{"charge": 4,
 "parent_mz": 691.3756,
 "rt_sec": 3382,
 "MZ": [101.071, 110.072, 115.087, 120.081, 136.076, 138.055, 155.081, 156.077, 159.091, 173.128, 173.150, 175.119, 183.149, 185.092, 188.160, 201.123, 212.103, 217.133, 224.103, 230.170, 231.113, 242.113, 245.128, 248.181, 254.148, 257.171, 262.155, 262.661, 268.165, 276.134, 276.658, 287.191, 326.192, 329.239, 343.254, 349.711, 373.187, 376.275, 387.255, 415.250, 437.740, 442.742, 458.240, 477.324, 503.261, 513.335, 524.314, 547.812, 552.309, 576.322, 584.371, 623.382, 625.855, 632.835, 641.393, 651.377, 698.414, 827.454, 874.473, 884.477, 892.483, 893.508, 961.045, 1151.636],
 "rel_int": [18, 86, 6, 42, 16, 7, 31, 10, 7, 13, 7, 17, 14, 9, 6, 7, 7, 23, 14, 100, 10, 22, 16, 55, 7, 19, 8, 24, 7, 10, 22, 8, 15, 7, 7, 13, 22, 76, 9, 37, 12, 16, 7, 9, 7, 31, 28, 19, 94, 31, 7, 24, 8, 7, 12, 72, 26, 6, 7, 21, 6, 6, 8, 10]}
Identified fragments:
* 376.275 = y1 +K[+229.1629]
* 513.335 = y2 +H
* 257.171 = y2++
* 584.371 = y3 +A
* 641.393 = y4 +G
* 698.414 = y5 +G
* 349.711 = y5++
* 827.454 = y6 +E
* 884.477 = y7 +G
* 442.742 = y7++
* 547.812 = y9++ +PL
* 1151.636 = y10 +G
* 576.322 = y10++
* 625.855 = y11++ +V
* 287.191 = b1 +[+229.1629]-G
* 415.250 = b2 +Q
* 552.309 = b3 +H
* 276.658 = b3++
* 651.377 = b4 +V
* 326.192 = b4++
* 892.483 = b7 +PGS
* 632.835 = b10++ +PFQ
* 623.382 = y4-H2O
* 874.473 = b7-H2O
* 437.740 = b7-H2O++
* 387.255 = a2
* 524.314 = a3
* 155.081 = int. PG
* 173.128 = int. TV-CO
* 185.092 = int. SP
* 201.123 = int. TV
* 217.133 = int. PF-CO
* 224.103 = int. PGS-H2O
* 242.113 = int. PGS
* 245.128 = int. PF
* 254.148 = int. VPG
* 268.165 = int. GPL
* 276.134 = int. FQ
* 373.187 = int. PFQ
* 101.071 = Q immonium
* 110.072 = H immonium
* 120.081 = F immonium
* 230.170 = tag ion
ID: [+229.1629]-GQHVPGSPFQFTVGPLGEGGAHK[+229.1629] (firm)
Mods: a TMT 6/10/11-plex tag on the N-terminus and a TMT 6/10/11-plex tag on K23
Chemical formula: C120[13C]8H194N32[15N]2O34
Calculated monoisotopic mass: 2761.4706 Da
Mass error: +1.0 ppm
Intensity explained: 81%
Order not shown by the fragments: P5-S7, P8-Q10, F11-T12, P15-L16

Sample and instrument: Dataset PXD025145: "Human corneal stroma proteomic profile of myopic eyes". Taxon: Homo sapiens. Proteolysis: trypsin. Fragmentation by HCD; spectra measured on Q Exactive.